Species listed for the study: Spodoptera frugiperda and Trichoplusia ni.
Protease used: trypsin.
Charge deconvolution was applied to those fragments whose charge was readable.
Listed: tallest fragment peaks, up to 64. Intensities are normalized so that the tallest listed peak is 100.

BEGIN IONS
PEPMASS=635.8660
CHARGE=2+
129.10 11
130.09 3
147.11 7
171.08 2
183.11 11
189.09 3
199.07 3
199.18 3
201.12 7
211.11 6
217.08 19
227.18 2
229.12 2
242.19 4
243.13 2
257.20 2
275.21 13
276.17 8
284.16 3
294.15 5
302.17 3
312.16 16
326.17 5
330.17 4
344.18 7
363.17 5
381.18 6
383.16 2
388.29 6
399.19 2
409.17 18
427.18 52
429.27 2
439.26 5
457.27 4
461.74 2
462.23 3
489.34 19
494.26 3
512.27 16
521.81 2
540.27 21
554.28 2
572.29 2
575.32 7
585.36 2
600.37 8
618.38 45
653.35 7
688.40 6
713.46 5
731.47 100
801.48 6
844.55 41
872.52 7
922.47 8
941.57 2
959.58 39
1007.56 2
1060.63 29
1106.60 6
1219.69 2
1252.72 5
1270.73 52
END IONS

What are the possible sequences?
- [Gln->pyro-Glu]-QVTDIIETLKK	99%

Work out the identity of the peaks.
y1-H2O+ 129.10
y1-NH3+ 130.09
y1+ 147.11
a2+ 183.11
int TD-CO 189.09
int TD-H2O 199.07
int II-CO 199.18
int VT 201.12
b2+ 211.11
int TD 217.08
int II 227.18
int DI 229.12
int LK 242.19
int IE 243.13
y2-H2O+ 257.20
y2+ 275.21
a3+ 284.16
b3-H2O+ 294.15
b3+ 312.16
int IET-H2O 326.17
int TDI 330.17
int IET 344.18
y3+ 388.29
a4+ 399.19
b4-H2O+ 409.17
b4+ 427.18
int IIET 457.27
y4+ 489.34
a5+ 512.27
y9-H2O++ 521.81
b5+ 540.27
y5-H2O+ 600.37
y5+ 618.38
b6+ 653.35
y6-H2O+ 713.46
y6+ 731.47
y7+ 844.55
y8-H2O+ 941.57
y8+ 959.58
y9+ 1060.63
precursor+ 1270.73

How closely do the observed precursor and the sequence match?
By calculation the m/z is 635.8663, which means an error of -0.4 ppm.

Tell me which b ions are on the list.
b2, b3, b4, b5 and b6.